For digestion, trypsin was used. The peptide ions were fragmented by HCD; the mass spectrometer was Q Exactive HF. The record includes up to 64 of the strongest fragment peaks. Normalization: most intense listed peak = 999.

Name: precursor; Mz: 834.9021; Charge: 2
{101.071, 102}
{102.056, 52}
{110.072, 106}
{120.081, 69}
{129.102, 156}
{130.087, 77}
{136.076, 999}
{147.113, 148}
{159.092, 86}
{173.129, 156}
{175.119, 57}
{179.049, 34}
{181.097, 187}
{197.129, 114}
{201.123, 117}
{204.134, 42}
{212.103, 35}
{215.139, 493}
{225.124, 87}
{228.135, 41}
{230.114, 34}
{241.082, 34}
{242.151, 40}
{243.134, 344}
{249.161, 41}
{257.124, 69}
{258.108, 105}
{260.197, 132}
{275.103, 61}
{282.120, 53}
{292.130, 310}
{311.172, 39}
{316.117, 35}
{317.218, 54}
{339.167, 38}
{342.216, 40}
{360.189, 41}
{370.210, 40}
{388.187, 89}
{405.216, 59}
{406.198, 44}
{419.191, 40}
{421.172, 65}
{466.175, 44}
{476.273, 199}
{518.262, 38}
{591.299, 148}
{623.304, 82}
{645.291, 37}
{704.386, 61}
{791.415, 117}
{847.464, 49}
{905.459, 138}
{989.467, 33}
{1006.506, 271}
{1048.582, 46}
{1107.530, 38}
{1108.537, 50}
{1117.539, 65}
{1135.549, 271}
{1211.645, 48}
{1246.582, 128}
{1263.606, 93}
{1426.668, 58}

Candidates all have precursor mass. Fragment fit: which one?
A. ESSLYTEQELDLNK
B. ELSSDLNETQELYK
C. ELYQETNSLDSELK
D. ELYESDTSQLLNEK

(C)
Matched b and y ions: 1 for A, 3 for B, 13 for C and 5 for D.

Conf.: high, 99%
Ions assigned: y1 (147.113), y2 (260.197), y4 (476.273), y5 (591.299), y6 (704.386), y7 (791.415), y8 (905.459), y9 (1006.506), y10 (1135.549), y11 (1263.606), y12 (1426.668), b2 (243.134), b3 (406.198), y1-18 (129.102), y1-17 (130.087), y10-18 (1117.539), y11-17 (1246.582), y11-18^2 (623.304), b2-18 (225.124), b3-18 (388.187), b5-18 (645.291), a1 (102.056), a2 (215.139), int. SL-28 (173.129), int. SL (201.123), int. QE-28 (230.114), int. QE (258.108), int. YQ (292.130), int. LYQ (405.216), int. YQE (421.172), imm. Q (101.071), imm. Y (136.076)